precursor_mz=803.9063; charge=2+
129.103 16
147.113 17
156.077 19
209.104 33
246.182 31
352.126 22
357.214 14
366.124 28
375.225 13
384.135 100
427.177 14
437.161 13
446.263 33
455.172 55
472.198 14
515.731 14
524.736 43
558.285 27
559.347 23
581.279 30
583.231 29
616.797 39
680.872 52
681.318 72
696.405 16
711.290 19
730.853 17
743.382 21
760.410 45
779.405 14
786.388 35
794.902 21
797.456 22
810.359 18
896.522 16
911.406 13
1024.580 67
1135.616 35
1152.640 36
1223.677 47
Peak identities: 147.113 [y1+], 246.182 [y2+], 375.225 [y3+], 446.263 [y4+], 559.347 [y5+], 696.405 [y6+], 797.456 [y7+], 896.522 [y8+], 1024.580 [y10+], 1152.640 [y11+], 1223.677 [y12+], 680.872 [y13++], 384.135 [b3+], 455.172 [b4+], 583.231 [b5+], 711.290 [b7+], 810.359 [b8+], 911.406 [b9+], 524.736 [b10++], 581.279 [b11++], 616.797 [b12++], 681.318 [b13++], 730.853 [b14++], 129.103 [y1-H2O+], 357.214 [y3-H2O+], 1135.616 [y11-NH3+], 366.124 [b3-H2O+], 437.161 [b4-H2O+], 515.731 [b10-H2O++], 427.177 [a4+], 794.902 [prec-H2O++], 209.104 [internal HA]
Rank 1: MDHAQGAVTHLAEVK
Probability: 99%
Modifications: none; Precursor error: +2.9 ppm; Backbone bonds with an ion: 12 of 14; From protein: Metal-binding protein SmbP (smbP, A0A0S4KVU2); Observed mass: 1605.798 Da; Peptide ends: one end was not made by the enzyme; Order taken from the database: M1-D2, G6-A7

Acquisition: Sample: Candidatus Nitrospira inopinata. Cells lysed in urea/thiourea, reduced with DTT, alkylated with iodoacetamide, trypsin digested, desalted on C18 ZipTips; nanoLC-MS on Q Exactive HF, Orbitrap MS 350-1550 m/z at 120,000 resolution. Digest: trypsin. These are HCD spectra acquired on Q Exactive HF.